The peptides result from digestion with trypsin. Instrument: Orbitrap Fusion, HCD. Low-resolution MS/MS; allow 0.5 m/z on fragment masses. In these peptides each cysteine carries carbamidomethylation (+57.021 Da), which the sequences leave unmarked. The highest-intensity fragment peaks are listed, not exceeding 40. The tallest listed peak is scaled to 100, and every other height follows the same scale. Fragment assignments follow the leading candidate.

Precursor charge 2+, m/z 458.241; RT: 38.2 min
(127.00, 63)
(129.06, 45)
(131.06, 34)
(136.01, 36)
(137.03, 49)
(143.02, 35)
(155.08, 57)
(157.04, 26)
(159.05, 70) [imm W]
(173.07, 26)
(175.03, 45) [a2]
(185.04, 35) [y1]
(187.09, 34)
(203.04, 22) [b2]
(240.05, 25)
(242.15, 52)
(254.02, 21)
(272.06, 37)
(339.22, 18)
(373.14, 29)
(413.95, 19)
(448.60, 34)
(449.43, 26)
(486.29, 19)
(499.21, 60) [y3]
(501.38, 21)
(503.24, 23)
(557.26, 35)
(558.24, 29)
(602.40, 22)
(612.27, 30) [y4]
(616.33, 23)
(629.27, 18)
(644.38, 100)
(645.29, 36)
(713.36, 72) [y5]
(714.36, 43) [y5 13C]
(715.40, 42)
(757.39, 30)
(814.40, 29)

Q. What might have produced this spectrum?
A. AMTIWQR[Label:13C(6)15N(4)], 98%